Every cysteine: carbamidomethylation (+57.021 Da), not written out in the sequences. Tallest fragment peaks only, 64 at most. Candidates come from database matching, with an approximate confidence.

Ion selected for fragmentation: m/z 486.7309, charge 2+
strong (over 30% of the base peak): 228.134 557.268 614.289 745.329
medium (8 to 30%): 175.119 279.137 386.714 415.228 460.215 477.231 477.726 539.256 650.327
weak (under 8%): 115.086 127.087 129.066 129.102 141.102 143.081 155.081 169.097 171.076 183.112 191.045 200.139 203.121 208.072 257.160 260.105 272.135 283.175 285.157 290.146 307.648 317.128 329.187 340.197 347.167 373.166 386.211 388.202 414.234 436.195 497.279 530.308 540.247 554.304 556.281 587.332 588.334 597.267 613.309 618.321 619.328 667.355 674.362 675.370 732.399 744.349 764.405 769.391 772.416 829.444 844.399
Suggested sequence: AGVMGPP(ox)GN(deam)R [0.95]
Precursor error: -2.3 ppm
Matched intensity: 62%
Backbone bonds with an ion: 8 of 9
Protein: Collagen alpha-2(I) chain (Col1a2, P02466)
Position in protein: 420-429
Species: Rattus norvegicus
Residues the ladder does not order: A1-G2
Assigned peaks:
internal GP-CO	127.087
b2	129.066
internal P(ox)G-CO	143.081
internal GP	155.081
internal P(ox)G	171.076
y1	175.119
a3	200.139
b3	228.134
y2-H2O	272.135
y5 2+	279.137
y2	290.146
y6 2+	307.648
y3	347.167
y7 2+	373.166
y4	460.215
precursor-H2O 2+	477.726
y5-NH3	540.247
y5	557.268
y6-NH3	597.267
y6	614.289
y7	745.329
y8	844.399

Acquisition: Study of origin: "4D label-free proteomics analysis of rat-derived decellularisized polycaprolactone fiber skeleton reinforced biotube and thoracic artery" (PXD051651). The sample analysed here came from Rattus norvegicus. Decellularized scaffolds trypsin-digested; peptides separated on EASY-nLC 1000 nano-UHPLC, NSI ionization, analysed label-free (4D) on Orbitrap Exploris 480. Recorded for this sample: material: decellularized polycaprolactone fiber reinforced biotube. Proteolysis: trypsin. Acquired with HCD fragmentation.